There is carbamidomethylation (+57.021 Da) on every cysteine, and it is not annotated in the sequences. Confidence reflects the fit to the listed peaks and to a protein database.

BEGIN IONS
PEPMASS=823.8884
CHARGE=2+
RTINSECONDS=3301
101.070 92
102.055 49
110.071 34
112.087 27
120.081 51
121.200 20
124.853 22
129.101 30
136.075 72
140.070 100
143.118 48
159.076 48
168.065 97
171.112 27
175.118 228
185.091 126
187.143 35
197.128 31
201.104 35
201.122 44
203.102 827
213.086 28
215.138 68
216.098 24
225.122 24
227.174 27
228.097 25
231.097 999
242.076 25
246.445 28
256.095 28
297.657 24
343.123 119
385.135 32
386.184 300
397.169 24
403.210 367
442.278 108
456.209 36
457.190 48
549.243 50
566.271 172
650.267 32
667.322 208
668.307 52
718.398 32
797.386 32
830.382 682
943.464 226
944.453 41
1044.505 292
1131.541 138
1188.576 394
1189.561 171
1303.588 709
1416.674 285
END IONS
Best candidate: TEIDGSTIYTYPMR
Estimated confidence: secure
Modified residues: none; Chemical formula: C72H111N17O25S; Theoretical neutral mass: 1645.7658 Da; Error: -2.1 ppm; Intensity explained: 78%; From protein: Glycosyl transferase family 1 domain-containing protein (HMPREF9195_00271, A0AA87TFI0); Position in protein: 45-58; Neutral mass: 1645.762 Da
Annotation:
175.12	y1
403.21	y3
566.27	y4
667.32	y5
830.38	y6
943.46	y7
1044.51	y8
1131.54	y9
1188.58	y10
1303.59	y11
1416.67	y12
231.10	b2
386.18	y3-NH3
549.24	y4-NH3
213.09	b2-H2O
203.10	a2
187.14	int. TI-CO
197.13	int. TI-H2O
215.14	int. TI
102.06	immonium E
112.09	immonium R-NH3
136.08	immonium Y

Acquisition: The sample: material: cell pellet. Proteolytic enzyme: trypsin. Note that the instrument was Q Exactive.